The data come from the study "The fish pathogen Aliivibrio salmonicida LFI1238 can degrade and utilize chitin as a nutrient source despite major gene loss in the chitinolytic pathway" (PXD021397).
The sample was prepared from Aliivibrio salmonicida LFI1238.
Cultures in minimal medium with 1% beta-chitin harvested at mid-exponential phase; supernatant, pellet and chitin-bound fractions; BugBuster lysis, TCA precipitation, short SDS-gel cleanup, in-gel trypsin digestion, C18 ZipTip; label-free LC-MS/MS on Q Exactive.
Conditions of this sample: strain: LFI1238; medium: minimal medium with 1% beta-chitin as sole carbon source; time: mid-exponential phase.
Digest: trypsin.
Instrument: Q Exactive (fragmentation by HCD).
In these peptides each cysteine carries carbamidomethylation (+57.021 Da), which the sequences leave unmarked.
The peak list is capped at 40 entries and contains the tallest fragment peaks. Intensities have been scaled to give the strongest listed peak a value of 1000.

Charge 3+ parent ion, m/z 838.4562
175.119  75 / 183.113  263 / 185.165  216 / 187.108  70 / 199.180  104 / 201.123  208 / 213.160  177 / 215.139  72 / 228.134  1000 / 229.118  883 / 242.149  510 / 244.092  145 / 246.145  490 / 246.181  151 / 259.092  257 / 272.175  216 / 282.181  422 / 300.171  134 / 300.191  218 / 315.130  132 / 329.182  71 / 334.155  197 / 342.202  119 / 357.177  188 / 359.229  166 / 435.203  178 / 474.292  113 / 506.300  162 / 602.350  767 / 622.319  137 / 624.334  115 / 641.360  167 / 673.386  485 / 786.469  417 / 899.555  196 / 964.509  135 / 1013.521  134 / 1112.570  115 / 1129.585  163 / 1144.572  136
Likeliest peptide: VISAGNVVTGDMVEELILAGADIVK (0.90)
Modifications: none
Backbone bonds with an ion: 11 of 24
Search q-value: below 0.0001
Protein: GMP reductase (guaC, B6ERC3)
Neutral mass: 2512.347 Da
Annotated peaks: 185.17 = a2, 213.16 = b2, 242.15 = internal LAG, 244.09 = internal GAD, 246.18 = y2, 282.18 = b3-H2O, 300.19 = b3, 315.13 = internal AGAD, 329.18 = internal ISAG, 357.18 = internal GADI, 474.29 = y4, 602.35 = y6, 624.33 = b7-NH3, 641.36 = b7, 673.39 = y7, 786.47 = y8, 899.56 = y9, 1013.52 = b11, 1144.57 = b12